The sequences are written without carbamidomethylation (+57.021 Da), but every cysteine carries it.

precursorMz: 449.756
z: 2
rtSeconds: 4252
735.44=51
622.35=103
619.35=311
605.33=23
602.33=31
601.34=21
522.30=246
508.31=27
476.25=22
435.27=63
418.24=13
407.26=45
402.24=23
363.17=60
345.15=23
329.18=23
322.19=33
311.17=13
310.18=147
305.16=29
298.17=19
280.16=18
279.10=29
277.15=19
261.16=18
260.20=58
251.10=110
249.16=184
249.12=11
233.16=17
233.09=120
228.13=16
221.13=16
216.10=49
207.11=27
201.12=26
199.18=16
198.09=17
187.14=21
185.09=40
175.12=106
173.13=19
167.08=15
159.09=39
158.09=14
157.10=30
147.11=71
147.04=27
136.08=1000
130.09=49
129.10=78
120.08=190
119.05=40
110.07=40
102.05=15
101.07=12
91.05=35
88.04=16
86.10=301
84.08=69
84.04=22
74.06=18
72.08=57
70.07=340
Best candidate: YLNTFLK [almost certain, 98%]
Mods: none; Formula: C44H67N9O11; Calculated mass: 897.4960 Da; Share of listed intensity explained: 54%; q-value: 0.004; Neutral mass: 897.497 Da; Stretches of unproven order: none
Fragment assignments: 136.08 imm(Y); 86.10 imm(L/I); 120.08 imm(F); 249.16 a2; 622.35 y5; 129.10 y1-H2O; 147.11 y1; 84.08 imm(K-NH3); 363.17 int. NTF; 260.20 y2; 735.44 y6; 216.10 int. NT; 130.09 y1-NH3; 407.26 y3; 508.31 y4; 329.18 int. LNT; 605.33 y5-NH3; 345.15 int. NTF-H2O; 277.15 b2; 74.06 imm(T); 261.16 int. FL; 233.16 int. FL-CO; 198.09 int. NT-H2O; 228.13 int. LN; 221.13 int. TF-CO; 249.12 int. TF

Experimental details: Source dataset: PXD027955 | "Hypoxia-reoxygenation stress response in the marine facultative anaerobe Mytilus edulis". Sampled organism(s): Mytilus edulis. Sample conditions: material: digestive gland mitochondria; extract: phosphoprotein enrichment; treatment: hypoxia-reoxygenation (10 min anoxia, 15 min reoxygenation). Digestion enzyme: trypsin. Measured on Q Exactive.